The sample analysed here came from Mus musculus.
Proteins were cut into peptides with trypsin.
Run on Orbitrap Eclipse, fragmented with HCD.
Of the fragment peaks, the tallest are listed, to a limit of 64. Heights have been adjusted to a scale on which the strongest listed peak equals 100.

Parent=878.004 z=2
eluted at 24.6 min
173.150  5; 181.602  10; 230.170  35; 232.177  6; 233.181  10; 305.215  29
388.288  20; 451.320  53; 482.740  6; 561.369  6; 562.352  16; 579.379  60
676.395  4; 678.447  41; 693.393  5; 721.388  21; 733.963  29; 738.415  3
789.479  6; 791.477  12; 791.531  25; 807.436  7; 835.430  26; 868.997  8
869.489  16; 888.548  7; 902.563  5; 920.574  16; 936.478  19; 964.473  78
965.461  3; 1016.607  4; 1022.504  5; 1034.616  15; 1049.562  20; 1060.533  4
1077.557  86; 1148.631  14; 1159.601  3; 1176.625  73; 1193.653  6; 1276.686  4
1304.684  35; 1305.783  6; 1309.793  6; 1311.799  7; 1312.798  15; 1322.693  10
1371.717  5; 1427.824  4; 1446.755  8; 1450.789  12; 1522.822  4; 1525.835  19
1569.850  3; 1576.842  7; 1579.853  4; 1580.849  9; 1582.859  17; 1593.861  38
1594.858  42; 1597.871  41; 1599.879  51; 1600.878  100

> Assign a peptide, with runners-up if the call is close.
1) (ac)-MDK(tmtpro)NELVQK(tmtpro), confident

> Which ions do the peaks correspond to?
451.320: y1 +K(tmtpro); 579.379: y2 +Q; 678.447: y3 +V; 791.531: y4 +L; 920.574: y5 +E; 1034.616: y6 +N; 733.963: y7 2+ +K(tmtpro); 791.477: y8 2+ +D; 721.388: b3 +(ac)-MDK(tmtpro); 835.430: b4 +N; 964.473: b5 +E; 482.740: b5 2+; 1077.557: b6 +L; 1176.625: b7 +V; 1304.684: b8 +Q; 561.369: y2-H2O; 562.352: y2-NH3; 902.563: y5-H2O; 1016.607: y6-H2O; 1060.533: b6-NH3; 1159.601: b7-NH3; 693.393: a3; 807.436: a4; 936.478: a5; 1049.562: a6; 1148.631: a7; 1276.686: a8; 868.997: p-H2O 2+; 869.489: p-NH3 2+; 676.395: internal K(tmtpro)NE; 789.479: internal K(tmtpro)NEL; 305.215: intact tag

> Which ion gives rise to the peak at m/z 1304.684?
Peak m/z 1304.684 -> b8: the first 8 residues (MDKNELVQ), charge 1+.

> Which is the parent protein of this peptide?
14-3-3 protein zeta/delta (Ywhaz, P63101), residues 1 to 9 (not unique: other genes encoding it, 1).

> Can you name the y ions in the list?
y1, y2, y3, y4, y5, y6, y7 and y8.

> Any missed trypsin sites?
Yes: after K3 (1 in all).